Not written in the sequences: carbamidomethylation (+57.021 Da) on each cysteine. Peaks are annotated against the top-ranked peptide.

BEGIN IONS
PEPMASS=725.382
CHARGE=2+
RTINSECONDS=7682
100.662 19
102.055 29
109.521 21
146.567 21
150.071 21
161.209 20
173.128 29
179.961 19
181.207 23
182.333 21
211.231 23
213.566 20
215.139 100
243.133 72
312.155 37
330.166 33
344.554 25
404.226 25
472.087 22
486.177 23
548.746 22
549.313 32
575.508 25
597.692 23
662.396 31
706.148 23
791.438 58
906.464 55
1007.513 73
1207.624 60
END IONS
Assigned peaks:
m/z 549.313: y4
m/z 662.396: y5 +I
m/z 791.438: y6 +E
m/z 906.464: y7 +D
m/z 1007.513: y8 +T
m/z 1207.624: y10 +SL
m/z 243.133: b2 +LE
m/z 330.166: b3 +S
m/z 312.155: b3-H2O
m/z 215.139: a2
m/z 102.055: Imm-E
Plausible peptides: {"LESLTDEINFLR": "99%"}
Modifications: none; Molecular formula: C64H104N16O22; Explained intensity: 58%; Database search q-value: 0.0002; Residues the ladder does not order: L1-E2, N9-R12

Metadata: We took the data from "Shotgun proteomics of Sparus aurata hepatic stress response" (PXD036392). Taxon: Sparus aurata. The sample: material: liver; trial: net handling; time: 45 days. Peptides were produced with trypsin as the protease. Mass spectrometer used: Q Exactive.